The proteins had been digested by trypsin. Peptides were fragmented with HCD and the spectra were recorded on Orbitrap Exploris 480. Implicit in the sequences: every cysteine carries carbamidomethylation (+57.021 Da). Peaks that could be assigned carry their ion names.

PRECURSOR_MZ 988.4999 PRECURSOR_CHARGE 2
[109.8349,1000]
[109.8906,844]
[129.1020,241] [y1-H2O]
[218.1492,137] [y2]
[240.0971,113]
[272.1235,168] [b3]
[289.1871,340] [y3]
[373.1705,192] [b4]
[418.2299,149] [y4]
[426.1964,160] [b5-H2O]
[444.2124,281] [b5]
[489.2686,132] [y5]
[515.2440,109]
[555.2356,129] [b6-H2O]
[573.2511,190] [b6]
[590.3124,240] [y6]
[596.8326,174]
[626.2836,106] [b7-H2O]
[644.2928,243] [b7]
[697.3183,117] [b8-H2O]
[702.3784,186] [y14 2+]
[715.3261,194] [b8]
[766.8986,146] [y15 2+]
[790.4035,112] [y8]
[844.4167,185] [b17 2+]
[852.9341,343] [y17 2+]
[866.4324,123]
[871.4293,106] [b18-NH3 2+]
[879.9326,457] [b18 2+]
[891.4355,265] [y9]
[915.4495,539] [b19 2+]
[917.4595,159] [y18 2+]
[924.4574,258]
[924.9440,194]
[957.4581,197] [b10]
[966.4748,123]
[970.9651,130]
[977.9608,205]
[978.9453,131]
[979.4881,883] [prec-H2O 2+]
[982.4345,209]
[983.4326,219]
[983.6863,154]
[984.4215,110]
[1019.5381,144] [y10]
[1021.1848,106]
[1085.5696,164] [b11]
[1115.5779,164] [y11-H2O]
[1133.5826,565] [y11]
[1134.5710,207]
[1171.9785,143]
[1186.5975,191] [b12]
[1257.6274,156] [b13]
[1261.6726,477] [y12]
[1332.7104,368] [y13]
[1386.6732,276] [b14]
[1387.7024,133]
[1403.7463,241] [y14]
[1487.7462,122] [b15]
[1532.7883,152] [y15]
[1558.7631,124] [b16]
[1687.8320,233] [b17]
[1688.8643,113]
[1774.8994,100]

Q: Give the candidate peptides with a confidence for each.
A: AAETAEAAKNKTAETAEAAK
Probability: 99%

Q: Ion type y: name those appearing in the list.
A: y2, y3, y4, y5, y6, y8, y9, y10, y11, y12, y13, y14, y15, y17 and y18.

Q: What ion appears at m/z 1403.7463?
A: m/z 1403.7463 = y14; the last 14 residues (AAKNKTAETAEAAK), charge 1+.

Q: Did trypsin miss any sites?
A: 2; cleavage was missed after K9 and K11.